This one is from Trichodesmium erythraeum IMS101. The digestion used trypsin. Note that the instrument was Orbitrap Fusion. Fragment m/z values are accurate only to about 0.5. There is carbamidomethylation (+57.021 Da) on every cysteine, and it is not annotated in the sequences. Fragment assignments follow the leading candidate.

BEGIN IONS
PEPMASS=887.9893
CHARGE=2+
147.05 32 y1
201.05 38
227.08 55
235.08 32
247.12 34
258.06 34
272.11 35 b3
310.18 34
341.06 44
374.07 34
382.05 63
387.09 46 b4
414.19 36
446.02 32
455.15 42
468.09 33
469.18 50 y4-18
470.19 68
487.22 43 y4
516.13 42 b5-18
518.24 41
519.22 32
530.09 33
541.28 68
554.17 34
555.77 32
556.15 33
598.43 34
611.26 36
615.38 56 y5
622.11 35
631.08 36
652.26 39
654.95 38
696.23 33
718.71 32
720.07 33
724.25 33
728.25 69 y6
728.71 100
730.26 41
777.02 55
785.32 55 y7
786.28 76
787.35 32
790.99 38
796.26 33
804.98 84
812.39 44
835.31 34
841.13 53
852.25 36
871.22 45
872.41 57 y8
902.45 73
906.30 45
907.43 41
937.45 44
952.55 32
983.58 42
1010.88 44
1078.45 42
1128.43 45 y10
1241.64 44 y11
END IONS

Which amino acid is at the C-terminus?
Lysine, K.

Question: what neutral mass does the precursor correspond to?
With 1.00728 as the proton mass, (m/z − 1.00728) × 2 = 1773.964 Da.

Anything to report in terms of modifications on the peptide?
No reportable modification.

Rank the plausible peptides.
{"SALDFLQQSGIQNIIK": "99%"}

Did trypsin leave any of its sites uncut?
No missed sites.

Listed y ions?
y1, y4, y5, y6, y7, y8, y10 and y11.